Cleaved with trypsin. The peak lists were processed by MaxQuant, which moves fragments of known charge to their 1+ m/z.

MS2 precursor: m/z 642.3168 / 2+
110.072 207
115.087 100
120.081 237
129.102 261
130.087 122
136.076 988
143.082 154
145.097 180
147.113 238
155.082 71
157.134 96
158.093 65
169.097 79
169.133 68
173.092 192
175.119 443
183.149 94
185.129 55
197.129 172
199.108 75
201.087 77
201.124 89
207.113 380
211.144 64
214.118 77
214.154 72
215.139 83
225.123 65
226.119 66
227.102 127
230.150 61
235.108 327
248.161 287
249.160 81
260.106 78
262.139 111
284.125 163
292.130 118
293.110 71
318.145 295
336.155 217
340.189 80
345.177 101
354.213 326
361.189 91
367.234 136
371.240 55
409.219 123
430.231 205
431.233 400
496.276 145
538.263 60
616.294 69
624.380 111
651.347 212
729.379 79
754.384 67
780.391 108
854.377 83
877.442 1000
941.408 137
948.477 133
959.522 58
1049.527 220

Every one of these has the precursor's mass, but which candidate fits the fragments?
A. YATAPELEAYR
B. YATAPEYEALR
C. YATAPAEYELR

Answer: A
b and y ions with a match: 10 for A, 8 for B and 7 for C.

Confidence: confident
Interpreted peaks:
| m/z | ion |
|---|---|
| 175.119 | y1 |
| 409.219 | y3 |
| 538.263 | y4 |
| 651.347 | y5 |
| 780.391 | y6 |
| 877.442 | y7 |
| 948.477 | y8 |
| 1049.527 | y9 |
| 235.108 | b2 |
| 336.155 | b3 |
| 158.093 | y1-NH3 |
| 318.145 | b3-H2O |
| 207.113 | a2 |
| 145.097 | internal AT-CO |
| 155.082 | internal AT-H2O |
| 169.097 | internal AP |
| 173.092 | internal AT |
| 199.108 | internal PE-CO |
| 201.087 | internal EA |
| 227.102 | internal PE |
| 340.189 | internal PEL |
| 136.076 | Y immonium |